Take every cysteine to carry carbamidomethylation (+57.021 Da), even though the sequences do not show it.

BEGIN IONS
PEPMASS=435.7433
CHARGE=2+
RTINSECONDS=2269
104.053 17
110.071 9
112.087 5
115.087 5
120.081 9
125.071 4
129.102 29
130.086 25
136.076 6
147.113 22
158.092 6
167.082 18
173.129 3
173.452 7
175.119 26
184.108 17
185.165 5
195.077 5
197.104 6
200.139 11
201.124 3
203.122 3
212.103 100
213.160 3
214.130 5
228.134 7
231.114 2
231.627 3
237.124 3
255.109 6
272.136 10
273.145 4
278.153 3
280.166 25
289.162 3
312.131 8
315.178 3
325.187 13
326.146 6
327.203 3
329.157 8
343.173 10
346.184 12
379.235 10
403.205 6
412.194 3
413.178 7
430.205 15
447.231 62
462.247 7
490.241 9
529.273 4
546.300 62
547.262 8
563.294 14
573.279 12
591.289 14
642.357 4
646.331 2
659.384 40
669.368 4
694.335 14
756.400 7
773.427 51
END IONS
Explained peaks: 112.087 is imm(R-NH3), 158.092 is y1-NH3, 173.129 is internal VT-CO, 175.119 is y1, 184.108 is a2, 185.165 is internal IV-CO, 195.077 is b2-NH3, 200.139 is internal NI-CO, 201.124 is internal VT, 212.103 is b2, 213.160 is internal IV, 228.134 is internal NI, 272.136 is y2-NH3, 289.162 is y2, 325.187 is b3, 327.203 is internal NIV, 329.157 is y3-NH3, 346.184 is y3, 430.205 is y4-NH3, 447.231 is y4, 529.273 is y5-NH3, 546.300 is y5, 642.357 is y6-NH3, 659.384 is y6, 756.400 is y7-NH3, 773.427 is y7
Proposed sequence: PNIVTGNR (prob. 0.99)
Chemical formula: C36H63N13O12
Calculated monoisotopic mass: 869.4719 Da
Precursor error: +0.2 ppm
Matched intensity: 58%
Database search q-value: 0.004
Protein: Hep/Hag repeat protein (HMPREF0397_2100, D5RFW5)
Protein positions: 505-512
Protein's organism: Fusobacterium nucleatum
Cleavage: one end was not made by the enzyme
Order not shown by the fragments: none

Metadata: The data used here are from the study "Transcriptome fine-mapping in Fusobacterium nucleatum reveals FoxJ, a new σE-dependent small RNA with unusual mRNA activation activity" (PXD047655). Material from Fusobacterium nucleatum subsp. nucleatum ATCC 23726 was analysed. Experimental condition: strain: ATCC 23726; material: cells; genome: NZ_CP028109.1. Proteolytic enzyme: trypsin. How were the spectra acquired? On Orbitrap Fusion, using HCD.